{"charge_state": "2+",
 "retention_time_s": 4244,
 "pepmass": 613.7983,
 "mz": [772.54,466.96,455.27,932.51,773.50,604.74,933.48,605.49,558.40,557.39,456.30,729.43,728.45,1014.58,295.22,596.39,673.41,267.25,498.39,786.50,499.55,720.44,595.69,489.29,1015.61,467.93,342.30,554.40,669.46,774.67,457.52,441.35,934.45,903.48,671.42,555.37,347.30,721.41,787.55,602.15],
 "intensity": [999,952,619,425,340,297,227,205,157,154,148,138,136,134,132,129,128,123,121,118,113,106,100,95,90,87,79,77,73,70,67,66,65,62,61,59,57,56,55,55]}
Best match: FFC[+57.0215]PSVNVEK
Conf.: 90%
Next best: nothing close
Elemental formula: C56H83N13O16S; Theoretical neutral mass: 1225.5801 Da; Bonds covered: 3 of 9; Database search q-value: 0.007
Ions assigned:
267.25	a2
295.22	b2
455.27	b3
456.30	b3 13C
466.96	y8^2+
489.29	y4
604.74	parent-H2O^2+
720.44	b6-H2O
772.54	y7
773.50	y7 13C
932.51	y8

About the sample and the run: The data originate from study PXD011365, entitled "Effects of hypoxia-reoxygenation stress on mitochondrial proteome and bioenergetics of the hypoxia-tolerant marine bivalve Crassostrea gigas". Taxon: Magallana gigas. Sample conditions: material: gill mitochondria; extract: phosphoprotein-enriched mitochondrial proteins. The protease used was trypsin. Fragmentation mode: CID. MS2 resolution: low (0.5 m/z tolerance).